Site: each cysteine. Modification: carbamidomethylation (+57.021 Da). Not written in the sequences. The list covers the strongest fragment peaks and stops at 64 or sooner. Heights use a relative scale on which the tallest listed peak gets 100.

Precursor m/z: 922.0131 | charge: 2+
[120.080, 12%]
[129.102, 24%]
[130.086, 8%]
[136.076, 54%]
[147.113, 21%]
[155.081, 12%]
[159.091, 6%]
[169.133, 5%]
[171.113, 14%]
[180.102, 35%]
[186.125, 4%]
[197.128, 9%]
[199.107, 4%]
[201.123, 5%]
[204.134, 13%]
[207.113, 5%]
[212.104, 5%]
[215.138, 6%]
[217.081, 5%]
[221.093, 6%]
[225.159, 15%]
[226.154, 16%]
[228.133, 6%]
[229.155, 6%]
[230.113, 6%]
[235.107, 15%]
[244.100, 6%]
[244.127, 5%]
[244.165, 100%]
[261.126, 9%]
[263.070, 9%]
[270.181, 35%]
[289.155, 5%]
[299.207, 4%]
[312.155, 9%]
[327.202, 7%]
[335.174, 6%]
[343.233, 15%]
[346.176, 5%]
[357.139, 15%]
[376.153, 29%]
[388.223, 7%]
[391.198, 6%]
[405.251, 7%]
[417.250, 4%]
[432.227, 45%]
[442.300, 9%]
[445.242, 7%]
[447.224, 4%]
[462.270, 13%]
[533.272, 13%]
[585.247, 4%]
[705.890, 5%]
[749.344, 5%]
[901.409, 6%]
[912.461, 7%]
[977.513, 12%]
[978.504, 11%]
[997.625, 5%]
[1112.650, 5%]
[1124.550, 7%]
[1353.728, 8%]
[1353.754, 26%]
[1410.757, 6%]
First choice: LGVYGPGSDIDTLIVVPK
Estimated probability: 99%
Close rivals: n/a
Error: -1.2 ppm
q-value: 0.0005
From protein: Poly(A) polymerase (DASC09_002490, A0AAV5QF02)
Protein positions: 92-109
Order not fixed by the main ion series: L1-G2, P6-S8, I10-I14
Fragment matches: y1 147.113, y2 244.165, y3 343.233, y4 442.300, y9 997.625, y10 1112.650, y13 1353.754, y14 1410.757, y14++ 705.890, b2 171.113, b3 270.181, y1-H2O 129.102, y1-NH3 130.086, y2-H2O 226.154, internal-GPG 212.104, internal-PGSD 357.139, internal-PGSDID 585.247, Imm-Y 136.076

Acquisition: Proteolysis was carried out with trypsin. The instrument used was Q Exactive. Multiply charged fragments may be listed at their singly charged m/z, since the data were charge-deconvoluted.